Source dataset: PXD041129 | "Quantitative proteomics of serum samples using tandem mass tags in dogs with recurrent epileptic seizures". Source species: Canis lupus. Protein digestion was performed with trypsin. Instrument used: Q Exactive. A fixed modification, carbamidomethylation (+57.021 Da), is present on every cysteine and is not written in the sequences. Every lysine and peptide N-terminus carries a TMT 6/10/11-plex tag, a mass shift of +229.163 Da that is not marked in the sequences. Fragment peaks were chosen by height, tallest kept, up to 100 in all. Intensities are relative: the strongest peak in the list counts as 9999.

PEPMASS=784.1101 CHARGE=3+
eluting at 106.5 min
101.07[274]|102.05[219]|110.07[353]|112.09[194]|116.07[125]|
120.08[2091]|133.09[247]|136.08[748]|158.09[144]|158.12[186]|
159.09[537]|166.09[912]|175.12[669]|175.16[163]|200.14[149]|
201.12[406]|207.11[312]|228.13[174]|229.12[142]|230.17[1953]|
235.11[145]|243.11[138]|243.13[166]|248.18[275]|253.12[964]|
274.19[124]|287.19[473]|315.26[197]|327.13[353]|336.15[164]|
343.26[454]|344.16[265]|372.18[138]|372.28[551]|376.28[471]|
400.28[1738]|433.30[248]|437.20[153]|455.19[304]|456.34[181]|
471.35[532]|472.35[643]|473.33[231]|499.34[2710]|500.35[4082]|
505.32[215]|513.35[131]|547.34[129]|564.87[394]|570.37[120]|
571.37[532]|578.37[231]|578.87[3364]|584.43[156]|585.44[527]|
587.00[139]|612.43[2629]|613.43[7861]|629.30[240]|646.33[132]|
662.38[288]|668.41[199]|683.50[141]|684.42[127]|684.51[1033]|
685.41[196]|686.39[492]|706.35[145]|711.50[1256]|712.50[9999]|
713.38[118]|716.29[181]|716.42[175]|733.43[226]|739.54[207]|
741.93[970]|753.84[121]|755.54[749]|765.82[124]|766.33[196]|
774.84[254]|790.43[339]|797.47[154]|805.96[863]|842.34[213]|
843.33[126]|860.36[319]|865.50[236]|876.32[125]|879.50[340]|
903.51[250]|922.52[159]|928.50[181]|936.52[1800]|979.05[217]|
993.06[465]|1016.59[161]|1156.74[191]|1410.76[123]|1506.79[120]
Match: ILDDLKPNDQFNLISF (0.99)
Molecular formula: C103[13C]8H174N22[15N]2O31 | Cleavages seen: 13 of 15 | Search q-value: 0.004 | Source protein: Inter-alpha-trypsin inhibitor heavy chain 4 (ITIH4, A0A8C0M760) | Protein positions: 369-384 | Protein's organism: Canis lupus
Ions assigned: 101.07 = Q immonium | 120.08 = F immonium | 166.09 = y1 | 230.17 = tag ion | 235.11 = y2-H2O | 253.12 = y2 | 315.26 = a1 | 327.13 = internal-PND | 343.26 = b1 | 455.19 = internal-PNDQ | 456.34 = b2 | 571.37 = b3 | 578.87 = b6(2+) | 684.42 = b8(2+) | 686.39 = b4 | 733.43 = b9-NH3(2+) | 741.93 = b9(2+) | 805.96 = b10(2+) | 879.50 = b11(2+) | 936.52 = b12(2+) | 993.06 = b13(2+) | 1156.74 = b6